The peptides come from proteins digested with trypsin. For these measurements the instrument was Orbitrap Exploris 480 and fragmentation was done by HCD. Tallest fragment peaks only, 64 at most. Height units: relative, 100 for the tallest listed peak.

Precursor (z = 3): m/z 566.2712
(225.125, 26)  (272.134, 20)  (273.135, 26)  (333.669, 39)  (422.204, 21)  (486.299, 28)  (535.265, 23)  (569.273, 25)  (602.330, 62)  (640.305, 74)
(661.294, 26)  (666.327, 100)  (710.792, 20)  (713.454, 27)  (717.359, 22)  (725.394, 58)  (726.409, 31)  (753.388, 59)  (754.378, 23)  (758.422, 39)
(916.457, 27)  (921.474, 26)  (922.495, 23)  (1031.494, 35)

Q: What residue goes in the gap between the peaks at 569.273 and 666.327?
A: For a gap of 97.054, the match is proline (P), with residue mass 97.053.

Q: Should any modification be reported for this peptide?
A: The answer is yes: oxidation on M14.

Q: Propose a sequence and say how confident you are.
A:
1) DRPPSSIYDPFAGM[Oxidation]K | 99%

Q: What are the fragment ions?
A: {"422.204": "y4", "569.273": "y5", "666.327": "y6", "333.669": "y6²⁺", "272.134": "b2", "640.305": "b6", "753.388": "b7", "916.457": "b8", "1031.494": "b9", "602.330": "y6-CH4SO", "717.359": "y7-CH4SO", "535.265": "b5-H2O", "725.394": "a7"}